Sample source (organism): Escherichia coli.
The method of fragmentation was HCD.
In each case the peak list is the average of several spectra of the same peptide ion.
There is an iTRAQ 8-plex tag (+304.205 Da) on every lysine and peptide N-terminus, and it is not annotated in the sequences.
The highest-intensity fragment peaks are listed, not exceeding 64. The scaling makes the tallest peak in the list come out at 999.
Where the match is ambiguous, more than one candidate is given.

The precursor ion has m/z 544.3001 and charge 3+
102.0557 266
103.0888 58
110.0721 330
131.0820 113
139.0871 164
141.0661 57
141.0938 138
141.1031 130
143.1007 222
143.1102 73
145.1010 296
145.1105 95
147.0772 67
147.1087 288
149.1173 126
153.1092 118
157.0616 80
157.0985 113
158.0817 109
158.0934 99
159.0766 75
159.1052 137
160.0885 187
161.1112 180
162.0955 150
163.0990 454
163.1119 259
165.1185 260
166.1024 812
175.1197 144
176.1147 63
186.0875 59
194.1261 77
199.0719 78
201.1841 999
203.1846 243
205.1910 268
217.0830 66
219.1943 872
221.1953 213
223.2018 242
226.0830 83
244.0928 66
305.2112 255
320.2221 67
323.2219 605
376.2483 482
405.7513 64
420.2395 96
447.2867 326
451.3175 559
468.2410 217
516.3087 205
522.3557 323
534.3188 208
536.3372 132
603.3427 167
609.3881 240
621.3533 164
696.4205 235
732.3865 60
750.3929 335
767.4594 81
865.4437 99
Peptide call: AASSENASSAK
Confidence in the match: 99%
Modified residues: only the fixed ones
Formula: C53[13C]14H115N19[15N]2O25
Calculated monoisotopic mass: 1629.8783 Da
Bonds covered: 10 of 10
Protein: Alpha-2-macroglobulin (yfhM, P76578)
Residues: 39-49
Species: Escherichia coli
Annotated peaks: 102.0557 (immonium E); 305.2112 (whole tag); 376.2483 (b1); 447.2867 (b2); 451.3175 (y1); 516.3087 (b3-18); 522.3557 (y2); 534.3188 (b3); 603.3427 (b4-18); 609.3881 (y3); 621.3533 (b4); 696.4205 (y4); 732.3865 (b5-18); 750.3929 (b5); 767.4594 (y5)